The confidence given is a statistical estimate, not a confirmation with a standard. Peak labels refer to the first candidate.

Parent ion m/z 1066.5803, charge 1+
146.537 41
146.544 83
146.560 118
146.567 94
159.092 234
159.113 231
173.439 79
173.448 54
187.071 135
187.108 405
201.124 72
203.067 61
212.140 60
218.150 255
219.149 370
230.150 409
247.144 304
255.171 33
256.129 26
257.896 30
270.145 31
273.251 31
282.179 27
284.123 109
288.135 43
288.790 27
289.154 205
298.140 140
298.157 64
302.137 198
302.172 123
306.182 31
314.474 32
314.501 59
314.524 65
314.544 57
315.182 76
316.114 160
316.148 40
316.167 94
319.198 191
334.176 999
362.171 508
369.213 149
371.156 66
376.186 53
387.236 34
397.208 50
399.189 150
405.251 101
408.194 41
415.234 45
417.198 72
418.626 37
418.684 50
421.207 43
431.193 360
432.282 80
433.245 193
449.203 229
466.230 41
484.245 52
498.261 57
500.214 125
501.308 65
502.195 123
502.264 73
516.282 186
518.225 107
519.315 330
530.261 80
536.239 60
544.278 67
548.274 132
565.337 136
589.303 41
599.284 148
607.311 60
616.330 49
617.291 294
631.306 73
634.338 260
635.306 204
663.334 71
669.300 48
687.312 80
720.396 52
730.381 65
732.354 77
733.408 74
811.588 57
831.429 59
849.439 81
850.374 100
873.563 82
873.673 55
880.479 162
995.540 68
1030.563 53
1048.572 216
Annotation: 218.150 is y2 +KA; 319.198 is y3 +T; 432.282 is y4 +L; 519.315 is y5 +S; 634.338 is y6 +D; 733.408 is y7 +V; 880.479 is y8 +F; 187.108 is b2 +SV; 334.176 is b3 +F; 433.245 is b4 +V; 548.274 is b5 +D; 635.306 is b6 +S; 849.439 is b8 +LT; 501.308 is y5-H2O; 616.330 is y6-H2O; 530.261 is b5-H2O; 617.291 is b6-H2O; 730.381 is b7-H2O; 831.429 is b8-H2O; 159.113 is a2; 306.182 is a3; 405.251 is a4; 607.311 is a6; 1048.572 is prec-H2O; 284.123 is int(VDS-H2O); 298.140 is int(DSL-H2O); 302.137 is int(VDS); 302.172 is int(SLT); 316.148 is int(DSL); 362.171 is int(FVD); 417.198 is int(DSLT); 449.203 is int(FVDS)
Top hit: SVFVDSLTKA
Confidence: 99%
Alternatives: none found
Modified residues: none; Calculated monoisotopic mass: 1065.5706 Da; Precursor mass error: +2.2 ppm; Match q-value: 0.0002; Taxon: Homo sapiens; Precursor neutral mass: 1065.573 Da; Order not fixed by the main ion series: S1-V2, K9-A10

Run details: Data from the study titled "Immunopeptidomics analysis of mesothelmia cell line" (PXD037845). Organism: Homo sapiens. Measurement was carried out with no protease digestion. Analysis was carried out on Orbitrap Fusion.